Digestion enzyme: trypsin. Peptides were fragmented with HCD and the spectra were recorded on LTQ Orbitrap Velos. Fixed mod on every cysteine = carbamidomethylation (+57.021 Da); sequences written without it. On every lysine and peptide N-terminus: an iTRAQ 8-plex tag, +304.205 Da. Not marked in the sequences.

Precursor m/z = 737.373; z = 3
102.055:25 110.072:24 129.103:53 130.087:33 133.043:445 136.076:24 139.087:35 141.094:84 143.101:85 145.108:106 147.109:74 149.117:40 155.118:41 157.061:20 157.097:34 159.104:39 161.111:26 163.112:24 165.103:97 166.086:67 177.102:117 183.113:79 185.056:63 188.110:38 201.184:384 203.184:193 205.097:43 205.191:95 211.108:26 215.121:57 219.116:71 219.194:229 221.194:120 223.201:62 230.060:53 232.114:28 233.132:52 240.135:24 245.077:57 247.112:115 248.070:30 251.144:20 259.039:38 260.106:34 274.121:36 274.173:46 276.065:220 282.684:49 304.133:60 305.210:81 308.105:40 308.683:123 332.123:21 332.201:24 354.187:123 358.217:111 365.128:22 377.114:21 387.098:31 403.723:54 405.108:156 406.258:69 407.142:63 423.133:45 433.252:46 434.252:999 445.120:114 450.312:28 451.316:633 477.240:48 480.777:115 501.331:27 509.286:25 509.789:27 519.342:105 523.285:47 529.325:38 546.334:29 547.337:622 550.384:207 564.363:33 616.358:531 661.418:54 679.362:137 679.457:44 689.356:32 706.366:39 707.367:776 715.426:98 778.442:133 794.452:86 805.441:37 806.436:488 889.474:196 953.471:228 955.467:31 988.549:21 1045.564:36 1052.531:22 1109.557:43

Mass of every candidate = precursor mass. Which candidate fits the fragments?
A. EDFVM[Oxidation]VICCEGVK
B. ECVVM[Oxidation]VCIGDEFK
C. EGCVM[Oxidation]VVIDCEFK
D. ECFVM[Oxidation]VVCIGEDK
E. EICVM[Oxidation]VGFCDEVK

Answer E: EICVM[Oxidation]VGFCDEVK. A count of matched b and y ions gives 3 for A, 2 for B, 2 for C, 3 for D and 10 for E.

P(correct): 99%
Peak annotations: Imm-E at 102.055; VG-CO internal at 129.103; Imm-C(cam) at 133.043; VG internal at 157.097; GF-CO internal at 177.102; GF internal at 205.097; VM[Oxidation]-CO internal at 219.116; CV-CO internal at 232.114; DE internal at 245.077; VM[Oxidation] internal at 247.112; CD-CO internal at 248.070; CV internal at 260.106; IC internal at 274.121; CD internal at 276.065; M[Oxidation]VG internal at 304.133; intact tag at 305.210; FC internal at 308.105; GFC internal at 365.128; CDE-H2O internal at 387.098; CDE internal at 405.108; a1 at 406.258; CVM[Oxidation] internal at 407.142; FCD internal at 423.133; b1 at 434.252; y1 at 451.316; a2 at 519.342; b2-H2O at 529.325; b2 at 547.337; y2 at 550.384; y3-H2O at 661.418; b3-H2O at 689.356; b3 at 707.367; a4 at 778.442; y4 at 794.452; b4 at 806.436; b5-CH4SO at 889.474; b5 at 953.471; b6-CH4SO at 988.549; b7-CH4SO at 1045.564; b6 at 1052.531; b7 at 1109.557